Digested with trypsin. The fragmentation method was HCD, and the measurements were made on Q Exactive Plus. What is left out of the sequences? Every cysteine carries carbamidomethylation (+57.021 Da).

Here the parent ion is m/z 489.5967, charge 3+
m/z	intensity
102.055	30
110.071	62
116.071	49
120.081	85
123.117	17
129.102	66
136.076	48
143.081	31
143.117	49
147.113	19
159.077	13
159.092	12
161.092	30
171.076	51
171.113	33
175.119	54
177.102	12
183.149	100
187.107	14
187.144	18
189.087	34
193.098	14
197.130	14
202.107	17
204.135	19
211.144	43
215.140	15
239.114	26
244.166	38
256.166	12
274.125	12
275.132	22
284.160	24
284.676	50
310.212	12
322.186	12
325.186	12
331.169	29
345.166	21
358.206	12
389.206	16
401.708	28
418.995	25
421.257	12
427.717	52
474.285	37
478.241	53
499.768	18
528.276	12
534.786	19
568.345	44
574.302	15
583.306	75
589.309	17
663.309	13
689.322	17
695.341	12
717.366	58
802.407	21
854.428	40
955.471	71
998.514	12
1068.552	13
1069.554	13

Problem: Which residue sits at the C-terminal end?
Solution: Arginine (R)

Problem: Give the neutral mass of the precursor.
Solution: Evaluating 3 × (m/z − 1.00728) gives 1465.768 Da.

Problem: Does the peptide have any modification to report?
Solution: No, nothing to report.

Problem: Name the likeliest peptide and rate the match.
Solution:
#1 STLPITHQDWLR, 99%

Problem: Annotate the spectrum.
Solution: 583.306 = y9^2+, 955.471 = y7, 110.071 = imm. H, 717.366 = y5, 175.119 = y1, 478.241 = y7^2+, 427.717 = y6^2+, 171.076 = b2-H2O, 854.428 = y6, 474.285 = y3, 189.087 = b2, 161.092 = a2, 284.160 = b3-H2O, 534.786 = y8^2+, 589.309 = y4, 389.206 = y9^3+, 574.302 = y9-H2O^2+, 1069.554 = y8 isotope, 1068.552 = y8, 159.092 = imm. W